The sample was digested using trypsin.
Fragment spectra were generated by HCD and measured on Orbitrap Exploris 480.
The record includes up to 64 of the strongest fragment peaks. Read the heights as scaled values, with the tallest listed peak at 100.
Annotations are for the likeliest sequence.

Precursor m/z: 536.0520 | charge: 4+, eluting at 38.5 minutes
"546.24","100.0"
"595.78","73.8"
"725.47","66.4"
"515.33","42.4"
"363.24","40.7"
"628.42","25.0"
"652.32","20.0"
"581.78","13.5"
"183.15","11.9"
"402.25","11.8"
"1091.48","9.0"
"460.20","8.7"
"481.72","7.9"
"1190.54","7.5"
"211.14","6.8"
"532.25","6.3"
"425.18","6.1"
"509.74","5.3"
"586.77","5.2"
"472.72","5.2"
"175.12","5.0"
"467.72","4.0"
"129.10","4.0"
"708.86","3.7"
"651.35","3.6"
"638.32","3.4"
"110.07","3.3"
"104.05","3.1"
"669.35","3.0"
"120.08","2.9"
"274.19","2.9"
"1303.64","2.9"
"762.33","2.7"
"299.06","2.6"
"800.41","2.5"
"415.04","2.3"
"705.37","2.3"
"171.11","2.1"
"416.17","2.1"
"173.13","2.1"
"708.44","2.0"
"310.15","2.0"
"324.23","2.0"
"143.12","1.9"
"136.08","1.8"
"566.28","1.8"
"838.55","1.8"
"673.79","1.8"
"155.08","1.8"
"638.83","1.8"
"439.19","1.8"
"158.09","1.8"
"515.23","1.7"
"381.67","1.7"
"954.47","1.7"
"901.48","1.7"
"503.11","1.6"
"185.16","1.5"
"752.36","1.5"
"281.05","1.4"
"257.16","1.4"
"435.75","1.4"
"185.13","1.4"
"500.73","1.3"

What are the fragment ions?
y1 +R 175.12
y2 +V 274.19
y3 +Q 402.25
y4 +L 515.33
y5 +L 628.42
y6 +P 725.47
y6++ 363.24
y7 +L 838.55
b3 +TAH 310.15
b4 +E 439.19
b7 +GEH 762.33
b7++ 381.67
b8++ +S 425.18
b9++ +L 481.72
b10 +E 1091.48
b10++ 546.24
b11 +V 1190.54
b11++ 595.78
b12 +L 1303.64
b12++ 652.32
b13++ +L 708.86
y1-NH3 158.09
y2-NH3 257.16
y6-NH3 708.44
b2-H2O 155.08
b8-H2O++ 416.17
b9-H2O++ 472.72
b11-H2O++ 586.77
LP-CO internal 183.15
LP internal 211.14
LLP internal 324.23
Imm-H 110.07

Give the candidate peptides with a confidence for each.
TAHEGEHSLEVLLPLLQVR [firm]

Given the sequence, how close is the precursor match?
Referenced to the computed m/z of 536.0483, the error is +6.9 ppm.

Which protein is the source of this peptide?
MEMO1 family protein DVU_2897 (DVU_2897, Q727F8, Nitratidesulfovibrio vulgaris), residues 172 to 190.

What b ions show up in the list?
b3, b4, b7, b8, b9, b10, b11, b12 and b13.